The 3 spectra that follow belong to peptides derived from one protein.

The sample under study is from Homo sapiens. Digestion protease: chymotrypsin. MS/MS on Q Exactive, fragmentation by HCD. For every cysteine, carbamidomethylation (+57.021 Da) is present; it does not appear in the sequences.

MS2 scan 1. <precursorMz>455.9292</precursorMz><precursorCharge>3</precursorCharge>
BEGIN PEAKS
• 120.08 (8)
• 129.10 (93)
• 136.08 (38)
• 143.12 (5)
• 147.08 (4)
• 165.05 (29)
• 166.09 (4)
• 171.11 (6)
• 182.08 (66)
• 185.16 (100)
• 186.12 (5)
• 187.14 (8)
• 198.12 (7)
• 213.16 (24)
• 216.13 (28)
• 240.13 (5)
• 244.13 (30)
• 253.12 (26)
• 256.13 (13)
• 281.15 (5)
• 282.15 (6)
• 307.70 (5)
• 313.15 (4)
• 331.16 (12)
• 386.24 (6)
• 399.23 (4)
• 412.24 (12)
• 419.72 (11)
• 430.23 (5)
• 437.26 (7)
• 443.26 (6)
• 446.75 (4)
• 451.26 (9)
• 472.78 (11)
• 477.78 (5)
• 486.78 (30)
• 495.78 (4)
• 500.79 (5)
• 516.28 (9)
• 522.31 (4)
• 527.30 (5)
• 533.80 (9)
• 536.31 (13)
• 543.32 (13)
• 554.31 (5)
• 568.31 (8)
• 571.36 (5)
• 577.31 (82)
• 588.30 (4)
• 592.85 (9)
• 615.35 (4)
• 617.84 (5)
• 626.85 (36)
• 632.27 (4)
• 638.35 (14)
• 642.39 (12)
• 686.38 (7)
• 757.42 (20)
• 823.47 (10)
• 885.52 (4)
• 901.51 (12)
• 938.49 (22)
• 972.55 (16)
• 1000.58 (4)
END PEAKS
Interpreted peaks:
136.08 → immonium Y
143.12 → int GI-CO
171.11 → int GI
182.08 → y1
185.16 → a2
186.12 → int GK
198.12 → int SK-H2O
213.16 → b2
216.13 → int SK
244.13 → int KD
253.12 → y2
313.15 → int SKD-H2O
331.16 → int SKD
386.24 → int SKGI
399.23 → b8-H2O^2
412.24 → y8^2
430.23 → int VSKD
500.79 → b10^2
533.80 → y10^2
543.32 → b5
568.31 → y11-H2O^2
577.31 → y11^2
592.85 → b12^2
617.84 → y12-H2O^2
626.85 → y12^2
638.35 → y6
823.47 → y8
938.49 → y9
1000.58 → b10
Sequence: LVSKDGKSKGIAY, probability 99%

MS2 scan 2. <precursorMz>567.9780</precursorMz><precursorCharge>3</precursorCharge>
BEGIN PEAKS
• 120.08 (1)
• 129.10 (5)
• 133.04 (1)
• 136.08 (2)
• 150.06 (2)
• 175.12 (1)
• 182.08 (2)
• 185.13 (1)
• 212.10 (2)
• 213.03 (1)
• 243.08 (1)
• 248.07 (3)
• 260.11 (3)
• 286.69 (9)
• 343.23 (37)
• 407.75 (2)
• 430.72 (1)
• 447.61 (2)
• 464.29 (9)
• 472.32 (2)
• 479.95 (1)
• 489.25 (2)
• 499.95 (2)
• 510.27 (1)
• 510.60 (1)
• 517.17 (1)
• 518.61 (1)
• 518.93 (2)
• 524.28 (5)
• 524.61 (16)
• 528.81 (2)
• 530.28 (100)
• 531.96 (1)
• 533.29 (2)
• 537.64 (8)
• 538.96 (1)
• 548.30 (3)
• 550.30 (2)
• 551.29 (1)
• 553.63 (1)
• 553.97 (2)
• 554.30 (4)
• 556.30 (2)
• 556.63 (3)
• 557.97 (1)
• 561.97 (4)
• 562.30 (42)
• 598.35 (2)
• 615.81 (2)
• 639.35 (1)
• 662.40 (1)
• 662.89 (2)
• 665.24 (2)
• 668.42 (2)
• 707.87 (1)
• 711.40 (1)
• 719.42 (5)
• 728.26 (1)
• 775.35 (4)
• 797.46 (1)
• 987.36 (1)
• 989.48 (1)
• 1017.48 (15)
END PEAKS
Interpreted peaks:
133.04 → immonium C(cam)
248.07 → b2
343.23 → y6^2
407.75 → y7^2
447.61 → y11^3
464.29 → y8^2
472.32 → y4
528.81 → y9^2
538.96 → y13^3
561.97 → p-H2O^3
562.30 → p-NH3^3
598.35 → y10-NH3^2
615.81 → b10^2
662.40 → y11-NH3^2
668.42 → y6-NH3
707.87 → b12^2
719.42 → y12-NH3^2
775.35 → b6
797.46 → y7-NH3
989.48 → a8
1017.48 → b8
Sequence: SCNKREIEGRAIRL, probability 99%

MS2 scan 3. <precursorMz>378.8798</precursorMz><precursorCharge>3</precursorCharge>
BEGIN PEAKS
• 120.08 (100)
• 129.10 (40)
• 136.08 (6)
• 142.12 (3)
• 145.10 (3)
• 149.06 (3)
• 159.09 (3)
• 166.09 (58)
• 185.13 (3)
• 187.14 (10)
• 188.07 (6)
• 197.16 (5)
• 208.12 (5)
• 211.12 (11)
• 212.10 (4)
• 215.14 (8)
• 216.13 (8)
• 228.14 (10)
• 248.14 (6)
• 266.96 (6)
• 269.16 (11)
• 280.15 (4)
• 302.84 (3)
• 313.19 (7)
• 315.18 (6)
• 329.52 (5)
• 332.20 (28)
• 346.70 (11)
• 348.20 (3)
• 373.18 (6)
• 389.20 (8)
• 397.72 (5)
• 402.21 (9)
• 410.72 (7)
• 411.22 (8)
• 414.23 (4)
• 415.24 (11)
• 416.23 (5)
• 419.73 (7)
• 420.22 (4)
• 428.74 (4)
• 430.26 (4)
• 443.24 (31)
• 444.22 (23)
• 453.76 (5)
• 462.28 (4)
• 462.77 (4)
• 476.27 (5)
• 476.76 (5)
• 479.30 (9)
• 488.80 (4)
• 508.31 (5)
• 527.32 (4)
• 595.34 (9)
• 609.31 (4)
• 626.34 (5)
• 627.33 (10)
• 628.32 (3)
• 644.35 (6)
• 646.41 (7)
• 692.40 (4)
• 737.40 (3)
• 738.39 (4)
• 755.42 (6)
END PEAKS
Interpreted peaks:
120.08 → immonium F
166.09 → y1
187.14 → int TL-CO
211.12 → b2-NH3
215.14 → int TL
216.13 → int SK
228.14 → b2
313.19 → int PSK
315.18 → b3
346.70 → y6^2
402.21 → y7-NH3^2
415.24 → a4
419.73 → b8-H2O^2
420.22 → b8-NH3^2
428.74 → b8^2
430.26 → int SKTL
443.24 → b4
476.27 → b9-H2O^2
476.76 → b9-NH3^2
508.31 → y4
527.32 → int PSKTL
595.34 → y5
609.31 → b6-H2O
627.33 → b6
692.40 → y6
737.40 → b7-H2O
738.39 → b7-NH3
755.42 → b7
Sequence: ARSQPSKTLF, probability 99%

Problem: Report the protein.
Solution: Nucleolin (NCL, P19338).

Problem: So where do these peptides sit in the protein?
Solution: LVSKDGKSKGIAY (421-433), SCNKREIEGRAIRL (542-555), ARSQPSKTLF (566-575).

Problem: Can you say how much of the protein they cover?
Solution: Sequence coverage is 5% (37 of 710 residues).